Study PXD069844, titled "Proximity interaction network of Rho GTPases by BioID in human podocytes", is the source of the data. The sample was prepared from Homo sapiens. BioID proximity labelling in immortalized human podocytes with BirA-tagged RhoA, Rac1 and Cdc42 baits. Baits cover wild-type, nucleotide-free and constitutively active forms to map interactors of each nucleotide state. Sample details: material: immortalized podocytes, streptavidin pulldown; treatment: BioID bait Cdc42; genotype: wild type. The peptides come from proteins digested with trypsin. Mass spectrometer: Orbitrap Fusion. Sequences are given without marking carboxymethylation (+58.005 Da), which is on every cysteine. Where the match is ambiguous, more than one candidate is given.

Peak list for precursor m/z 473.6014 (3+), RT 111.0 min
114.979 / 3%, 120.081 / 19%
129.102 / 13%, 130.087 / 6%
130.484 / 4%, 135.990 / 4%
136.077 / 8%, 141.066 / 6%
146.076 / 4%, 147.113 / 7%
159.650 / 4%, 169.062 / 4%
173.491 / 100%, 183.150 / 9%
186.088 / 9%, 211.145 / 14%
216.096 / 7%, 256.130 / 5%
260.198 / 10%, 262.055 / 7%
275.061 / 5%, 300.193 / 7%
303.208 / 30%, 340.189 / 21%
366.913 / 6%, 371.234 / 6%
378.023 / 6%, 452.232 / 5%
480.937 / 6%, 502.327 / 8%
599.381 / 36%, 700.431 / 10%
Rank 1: ANTTAFLTPLEIK (confident, 99%)
PTMs: none
Stretches of unproven order: A1-N2, T3-L7, L10-E11
Ions assigned: y5 599.38, internal PLE 340.19, imm F 120.08, y1-18 129.10, y2 260.20, y6 700.43, b2 186.09, y4 502.33, y1 147.11, y5^2 300.19, y3-18 371.23, y1-17 130.09, b2-17 169.06